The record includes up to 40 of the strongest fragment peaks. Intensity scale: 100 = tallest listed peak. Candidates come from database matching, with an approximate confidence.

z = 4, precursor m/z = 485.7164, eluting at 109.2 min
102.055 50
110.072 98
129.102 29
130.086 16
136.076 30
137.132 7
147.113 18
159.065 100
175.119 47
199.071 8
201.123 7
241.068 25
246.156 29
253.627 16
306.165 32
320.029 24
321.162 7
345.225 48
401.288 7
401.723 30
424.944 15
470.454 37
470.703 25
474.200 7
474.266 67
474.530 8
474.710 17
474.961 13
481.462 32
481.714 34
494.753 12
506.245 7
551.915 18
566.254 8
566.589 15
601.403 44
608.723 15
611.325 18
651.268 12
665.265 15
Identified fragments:
- y1 +R, 175.12
- y2 +A, 246.16
- y3 +V, 345.23
- y4 +E, 474.27
- y5 +H, 611.33
- y5++, 306.17
- b10++, 608.72
- b11++ +L, 665.27
- parent-NH3++++, 481.46
- imm. E, 102.06
- imm. H, 110.07
- imm. Y, 136.08
- parent-NH3++++ iso1, 481.71
Top hit: ENPTTFMGHYLHEVAR, carrying a calcium ion in place of two protons (+37.947 Da) at an undetermined site (0.40)
Observed mass: 1938.836 Da

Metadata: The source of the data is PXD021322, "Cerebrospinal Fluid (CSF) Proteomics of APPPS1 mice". Source species: Mus musculus. Recorded for this sample: material: cerebrospinal fluid; time: adult. Protease for the digest: trypsin. Instrument and fragmentation method: Q Exactive, HCD.